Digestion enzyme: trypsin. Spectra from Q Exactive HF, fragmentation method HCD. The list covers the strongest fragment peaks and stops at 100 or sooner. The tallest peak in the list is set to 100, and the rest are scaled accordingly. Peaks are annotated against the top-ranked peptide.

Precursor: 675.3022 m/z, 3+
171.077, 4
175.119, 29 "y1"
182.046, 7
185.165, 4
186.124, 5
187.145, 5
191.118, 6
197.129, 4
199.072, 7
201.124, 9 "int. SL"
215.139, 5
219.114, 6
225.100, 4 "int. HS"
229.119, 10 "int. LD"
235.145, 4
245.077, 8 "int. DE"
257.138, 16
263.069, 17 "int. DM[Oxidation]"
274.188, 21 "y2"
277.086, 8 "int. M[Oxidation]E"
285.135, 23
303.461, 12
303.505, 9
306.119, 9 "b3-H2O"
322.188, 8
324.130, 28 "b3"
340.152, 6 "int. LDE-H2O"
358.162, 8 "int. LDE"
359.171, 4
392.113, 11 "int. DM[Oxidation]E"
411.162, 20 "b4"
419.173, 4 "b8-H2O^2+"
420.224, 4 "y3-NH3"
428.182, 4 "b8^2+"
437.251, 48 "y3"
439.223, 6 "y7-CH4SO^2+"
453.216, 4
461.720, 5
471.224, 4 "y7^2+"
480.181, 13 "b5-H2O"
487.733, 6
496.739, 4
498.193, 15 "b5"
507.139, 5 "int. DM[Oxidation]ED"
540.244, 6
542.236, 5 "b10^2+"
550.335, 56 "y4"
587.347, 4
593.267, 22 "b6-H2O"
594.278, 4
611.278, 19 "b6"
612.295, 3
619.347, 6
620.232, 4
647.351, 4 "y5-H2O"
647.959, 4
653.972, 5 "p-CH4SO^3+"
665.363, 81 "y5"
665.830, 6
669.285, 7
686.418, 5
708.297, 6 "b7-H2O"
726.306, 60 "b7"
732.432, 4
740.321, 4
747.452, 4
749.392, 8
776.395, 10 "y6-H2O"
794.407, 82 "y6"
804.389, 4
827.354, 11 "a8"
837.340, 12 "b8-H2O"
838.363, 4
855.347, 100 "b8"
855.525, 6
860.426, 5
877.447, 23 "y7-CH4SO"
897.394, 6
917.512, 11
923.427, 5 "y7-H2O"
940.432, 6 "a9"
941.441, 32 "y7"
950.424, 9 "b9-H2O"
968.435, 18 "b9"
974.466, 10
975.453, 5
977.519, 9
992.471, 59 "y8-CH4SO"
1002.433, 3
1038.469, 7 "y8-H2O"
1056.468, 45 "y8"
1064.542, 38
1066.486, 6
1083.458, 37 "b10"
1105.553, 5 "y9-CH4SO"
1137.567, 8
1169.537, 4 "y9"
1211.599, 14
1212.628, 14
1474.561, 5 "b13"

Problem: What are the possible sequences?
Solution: DAHSSLDELDM[Oxidation]EDLYVR (0.99)

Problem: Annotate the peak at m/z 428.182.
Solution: m/z 428.182 is identified as b8^2+, representing the first 8 residues (DAHSSLDE), charge 2+.